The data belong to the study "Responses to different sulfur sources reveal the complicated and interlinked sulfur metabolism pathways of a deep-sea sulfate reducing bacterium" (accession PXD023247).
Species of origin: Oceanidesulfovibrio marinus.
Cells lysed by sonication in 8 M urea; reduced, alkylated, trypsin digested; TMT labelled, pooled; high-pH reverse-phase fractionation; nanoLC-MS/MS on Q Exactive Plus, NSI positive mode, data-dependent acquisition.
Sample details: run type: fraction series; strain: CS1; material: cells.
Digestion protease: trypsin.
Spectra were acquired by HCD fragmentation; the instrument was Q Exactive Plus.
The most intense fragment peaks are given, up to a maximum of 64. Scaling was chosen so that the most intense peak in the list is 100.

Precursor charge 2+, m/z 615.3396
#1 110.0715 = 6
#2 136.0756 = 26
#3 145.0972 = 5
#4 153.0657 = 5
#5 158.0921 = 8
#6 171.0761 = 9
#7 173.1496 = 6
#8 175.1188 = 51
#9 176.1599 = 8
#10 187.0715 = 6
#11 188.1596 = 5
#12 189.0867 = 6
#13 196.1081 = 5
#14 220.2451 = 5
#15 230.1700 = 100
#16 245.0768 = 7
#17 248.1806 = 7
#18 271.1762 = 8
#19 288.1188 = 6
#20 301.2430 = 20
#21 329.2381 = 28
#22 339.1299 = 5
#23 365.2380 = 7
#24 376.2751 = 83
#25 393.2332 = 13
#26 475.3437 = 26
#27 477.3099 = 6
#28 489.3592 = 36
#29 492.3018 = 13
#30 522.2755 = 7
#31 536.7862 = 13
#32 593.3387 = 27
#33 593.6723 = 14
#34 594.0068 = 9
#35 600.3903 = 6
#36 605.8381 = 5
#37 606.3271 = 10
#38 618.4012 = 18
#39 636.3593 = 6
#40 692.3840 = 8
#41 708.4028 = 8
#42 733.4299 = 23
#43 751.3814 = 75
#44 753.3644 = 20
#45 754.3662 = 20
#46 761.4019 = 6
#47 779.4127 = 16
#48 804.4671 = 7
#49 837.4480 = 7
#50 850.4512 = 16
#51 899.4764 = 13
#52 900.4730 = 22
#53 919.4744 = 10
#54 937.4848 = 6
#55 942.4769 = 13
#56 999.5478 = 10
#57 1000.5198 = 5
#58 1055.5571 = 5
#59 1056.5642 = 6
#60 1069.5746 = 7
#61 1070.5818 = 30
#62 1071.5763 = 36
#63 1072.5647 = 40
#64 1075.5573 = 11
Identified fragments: 175.1188 = y1+ | 708.4028 = y6+ | 837.4480 = y7+ | 393.2332 = b1+ | 522.2755 = b2+ | 692.3840 = b4+ | 779.4127 = b5+ | 942.4769 = b6+ | 1055.5571 = b7+ | 158.0921 = y1-NH3+ | 271.1762 = y2-NH3+ | 761.4019 = b5-H2O+ | 365.2380 = a1+ | 136.0756 = imm. Y | 230.1700 = intact tag | 1056.5642 = b7+ isotope
Proposed sequence: [TMT6plex]-YEGISYLR, probability 99%
Error: -0.7 ppm
Cleavages seen: 6 of 7
Measured neutral mass: 1228.665 Da
Order taken from the database: G3-I4